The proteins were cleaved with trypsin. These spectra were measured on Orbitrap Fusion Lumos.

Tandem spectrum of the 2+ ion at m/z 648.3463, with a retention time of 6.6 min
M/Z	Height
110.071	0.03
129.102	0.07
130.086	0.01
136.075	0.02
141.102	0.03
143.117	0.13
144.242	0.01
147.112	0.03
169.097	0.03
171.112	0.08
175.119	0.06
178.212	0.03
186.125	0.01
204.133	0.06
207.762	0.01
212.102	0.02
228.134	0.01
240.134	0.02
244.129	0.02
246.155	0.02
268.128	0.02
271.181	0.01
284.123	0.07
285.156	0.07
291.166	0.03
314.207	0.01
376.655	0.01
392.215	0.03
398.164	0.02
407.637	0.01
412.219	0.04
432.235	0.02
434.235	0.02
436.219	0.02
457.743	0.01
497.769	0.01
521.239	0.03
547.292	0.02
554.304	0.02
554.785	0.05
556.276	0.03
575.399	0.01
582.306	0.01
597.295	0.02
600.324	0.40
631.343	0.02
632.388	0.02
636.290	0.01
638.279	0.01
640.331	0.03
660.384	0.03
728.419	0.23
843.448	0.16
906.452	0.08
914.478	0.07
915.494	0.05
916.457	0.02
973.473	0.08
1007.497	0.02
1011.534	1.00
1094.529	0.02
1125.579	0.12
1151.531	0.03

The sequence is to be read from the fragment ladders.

In neutral form, the 2+ precursor at m/z 648.3463 has a mass of 1294.678 Da.

y series | from C-terminus | start H2O + H+ (19.018):
y1 175.119: +156.101 = R
y2 246.155: +71.036 = A
y3 432.235: +186.080 = W
y5 600.324: +168.089 = a gap consistent with A + P
y6 728.419: +128.095 = K
y7 843.448: +115.029 = D
y8 914.478: +71.030 = A
y9 1011.534: +97.056 = P
y10 1125.579: +114.045 = N
Gap between the last y ion and the whole peptide (MH+): 170.11 = a gap consistent with A + V, or G + L/I

b ladder, starting at 1.007 for a proton, read from the N-terminus:
b2 171.112: +170.105 = a gap consistent with A + V, or G + L/I
b3 285.156: +114.044 = N

Together the steps give [170.105]NPADK[168.089]WAR, with each open stretch written as its mass.

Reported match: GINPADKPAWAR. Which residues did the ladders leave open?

170.105 Da is GI, whose residues add up to 170.106.
168.089 Da is PA, whose residues add up to 168.090.
Its calculated mass is 1294.678 Da, and the precursor gives 1294.678.

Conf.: confident, 99%
Peak assignments:
1011.534,y9
600.324,y5
728.419,y6
843.448,y7
143.117,a2
1125.579,y10
171.112,b2
284.123,PAD internal
285.156,b3
914.478,y8
175.119,y1
554.785,y10-NH3^2+
412.219,PADK internal
169.097,PA internal
141.102,PA-CO internal
398.164,NPAD internal
268.128,b3-NH3
212.102,NP internal
432.235,y3
246.155,y2
244.129,DK internal
436.219,b5-NH3
228.134,IN internal
457.743,y8^2+